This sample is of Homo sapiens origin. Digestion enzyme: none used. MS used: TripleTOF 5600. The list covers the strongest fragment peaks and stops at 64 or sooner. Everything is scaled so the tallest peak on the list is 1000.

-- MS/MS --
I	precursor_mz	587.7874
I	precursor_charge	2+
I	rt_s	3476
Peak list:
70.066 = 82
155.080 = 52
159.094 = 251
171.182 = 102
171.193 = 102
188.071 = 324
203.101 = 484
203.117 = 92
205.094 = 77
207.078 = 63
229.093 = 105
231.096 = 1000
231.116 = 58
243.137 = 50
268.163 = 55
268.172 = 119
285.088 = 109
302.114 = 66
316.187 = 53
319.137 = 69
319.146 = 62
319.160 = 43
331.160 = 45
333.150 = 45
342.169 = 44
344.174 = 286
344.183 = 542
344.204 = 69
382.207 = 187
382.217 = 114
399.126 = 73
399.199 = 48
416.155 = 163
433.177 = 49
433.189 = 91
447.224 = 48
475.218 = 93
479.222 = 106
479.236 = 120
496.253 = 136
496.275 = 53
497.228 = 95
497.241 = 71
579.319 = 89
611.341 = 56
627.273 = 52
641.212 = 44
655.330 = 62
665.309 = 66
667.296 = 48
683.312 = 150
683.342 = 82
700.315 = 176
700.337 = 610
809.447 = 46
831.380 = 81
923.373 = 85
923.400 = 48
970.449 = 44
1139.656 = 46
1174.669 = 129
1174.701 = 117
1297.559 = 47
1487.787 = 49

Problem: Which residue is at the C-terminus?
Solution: Tryptophan, written W.

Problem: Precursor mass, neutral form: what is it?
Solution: It comes to 1173.560 Da, via (m/z − 1.00728) × 2.

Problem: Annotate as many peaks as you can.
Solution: 70.066 [immonium P]; 155.080 [int. PG]; 159.094 [immonium W]; 203.101 [a2]; 205.094 [y1]; 229.093 [int. NN]; 231.096 [b2]; 268.163 [int. PGI]; 302.114 [y2-NH3]; 316.187 [a3]; 319.137 [y2]; 344.183 [b3]; 382.207 [int. PGIN]; 399.199 [int. GINN]; 416.155 [y3-NH3]; 433.189 [y3]; 447.224 [a4]; 475.218 [b4]; 683.312 [y6-NH3]; 700.337 [y6]; 831.380 [y7]; 970.449 [b9]

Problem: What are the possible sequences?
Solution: TEIMPGINNW
Confidence in the match: 99%

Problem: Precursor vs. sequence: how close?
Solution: The mass error is +9.7 ppm, as the calculated m/z is 587.7817.

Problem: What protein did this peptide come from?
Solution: C2 domain-containing protein 5 (C2CD5, Q86YS7), residues 709 to 718.

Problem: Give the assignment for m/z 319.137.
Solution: m/z 319.137 corresponds to y2, i.e. the last 2 residues (NW), charge 1+.